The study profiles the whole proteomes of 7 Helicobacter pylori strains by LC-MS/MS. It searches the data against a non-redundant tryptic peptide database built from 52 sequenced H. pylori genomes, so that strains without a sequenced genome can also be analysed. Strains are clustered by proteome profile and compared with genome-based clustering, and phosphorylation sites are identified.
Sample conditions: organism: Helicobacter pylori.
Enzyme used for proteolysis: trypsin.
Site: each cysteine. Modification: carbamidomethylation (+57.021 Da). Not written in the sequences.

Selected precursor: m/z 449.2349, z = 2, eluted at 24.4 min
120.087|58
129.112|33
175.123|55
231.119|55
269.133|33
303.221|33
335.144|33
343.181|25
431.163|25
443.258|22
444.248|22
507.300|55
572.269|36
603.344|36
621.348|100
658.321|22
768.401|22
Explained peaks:
| m/z | ion |
|---|---|
| 507.300 | y4 |
| 621.348 | y5 +N |
| 768.401 | y6 +F |
| 431.163 | b4-NH3 |
| 129.112 | imm R |
Peptide: EFNGFKR
Reliability: confident
Other possibilities: none found
Modifications: none
Molecular formula: C41H60N12O11
Bonds covered: 3 of 6
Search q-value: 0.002
Precursor neutral mass: 896.455 Da